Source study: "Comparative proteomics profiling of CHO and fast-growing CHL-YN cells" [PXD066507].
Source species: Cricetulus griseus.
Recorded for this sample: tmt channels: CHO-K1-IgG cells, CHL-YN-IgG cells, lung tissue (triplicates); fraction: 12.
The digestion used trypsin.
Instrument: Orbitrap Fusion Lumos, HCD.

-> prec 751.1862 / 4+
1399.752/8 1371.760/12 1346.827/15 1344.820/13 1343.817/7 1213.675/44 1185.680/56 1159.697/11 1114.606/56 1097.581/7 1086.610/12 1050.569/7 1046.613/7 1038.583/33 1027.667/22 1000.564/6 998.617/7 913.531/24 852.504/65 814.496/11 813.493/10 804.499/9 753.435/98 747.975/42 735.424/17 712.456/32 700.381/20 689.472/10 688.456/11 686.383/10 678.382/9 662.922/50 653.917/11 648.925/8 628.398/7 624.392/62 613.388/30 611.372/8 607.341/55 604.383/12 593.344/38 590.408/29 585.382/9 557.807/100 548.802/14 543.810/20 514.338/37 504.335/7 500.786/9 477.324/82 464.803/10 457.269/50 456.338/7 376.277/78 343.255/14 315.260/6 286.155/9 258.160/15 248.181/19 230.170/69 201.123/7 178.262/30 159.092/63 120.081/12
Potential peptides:
- (+229.16)-K(+229.16)QNVVPTVVAVGSDVDMDVLTK(+229.16), 99%
PTMs: a TMT 6/10/11-plex tag on the N-terminus, a TMT 6/10/11-plex tag on K1 and a TMT 6/10/11-plex tag on K22
Theoretical neutral mass: 3000.7138 Da
Intensity explained: 32%
Bonds covered: 12 of 21
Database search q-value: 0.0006
Precursor neutral mass: 3000.716 Da
Residues whose order the peaks leave open: K1-V4, P6-T7, V11-V15, D16-M17
Peak assignments: y1 376.277 | y2 477.324 | y3 590.408 | y4 689.472 | y5 804.499 | y7 1050.569 | b4²⁺ 464.803 | b5 1027.667 | b5²⁺ 514.338 | b7²⁺ 613.388 | b8²⁺ 662.922 | b9²⁺ 712.456 | b10²⁺ 747.975 | b7-H2O²⁺ 604.383 | b8-H2O²⁺ 653.917 | tag ion 230.170